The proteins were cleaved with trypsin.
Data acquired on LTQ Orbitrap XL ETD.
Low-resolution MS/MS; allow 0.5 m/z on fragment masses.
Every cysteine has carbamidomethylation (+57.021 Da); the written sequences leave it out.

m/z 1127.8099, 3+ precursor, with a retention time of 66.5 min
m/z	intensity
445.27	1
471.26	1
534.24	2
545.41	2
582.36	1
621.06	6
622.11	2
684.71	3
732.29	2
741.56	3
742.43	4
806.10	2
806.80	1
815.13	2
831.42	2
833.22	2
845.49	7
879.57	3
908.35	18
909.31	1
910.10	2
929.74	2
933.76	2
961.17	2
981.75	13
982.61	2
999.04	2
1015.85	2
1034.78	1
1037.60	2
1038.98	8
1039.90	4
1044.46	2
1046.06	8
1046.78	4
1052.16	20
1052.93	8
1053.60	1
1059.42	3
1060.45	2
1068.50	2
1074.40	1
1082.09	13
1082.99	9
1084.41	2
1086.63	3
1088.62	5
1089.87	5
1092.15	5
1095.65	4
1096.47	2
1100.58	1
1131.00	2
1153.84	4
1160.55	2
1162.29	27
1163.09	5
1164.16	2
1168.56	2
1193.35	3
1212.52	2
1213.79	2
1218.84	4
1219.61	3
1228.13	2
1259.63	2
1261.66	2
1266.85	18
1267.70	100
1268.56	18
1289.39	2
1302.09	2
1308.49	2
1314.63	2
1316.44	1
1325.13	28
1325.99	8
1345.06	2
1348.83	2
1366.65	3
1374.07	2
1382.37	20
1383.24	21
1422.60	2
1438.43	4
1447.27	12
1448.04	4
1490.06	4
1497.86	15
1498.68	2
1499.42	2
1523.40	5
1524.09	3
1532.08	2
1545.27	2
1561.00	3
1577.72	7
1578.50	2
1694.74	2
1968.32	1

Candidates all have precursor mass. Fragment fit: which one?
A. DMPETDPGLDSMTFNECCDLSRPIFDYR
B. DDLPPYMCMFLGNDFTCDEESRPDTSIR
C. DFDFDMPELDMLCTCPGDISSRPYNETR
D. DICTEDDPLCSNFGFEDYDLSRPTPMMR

Result: D, DICTEDDPLCSNFGFEDYDLSRPTPMMR.

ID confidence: 99%
Fragment assignments: 534.24: y4, 1088.62: y9, 1366.65: y11, 741.56: y12^2, 806.10: y13^2, 879.57: y14^2, 908.35: y15^2, 981.75: y16^2, 1082.09: y18^2, 1162.29: y19^2, 1218.84: y20^2, 1266.85: y21^2, 1382.37: y23^2, 1052.16: y26^3, 1059.42: b9, 1374.07: b23^2, 1060.45: b9 iso1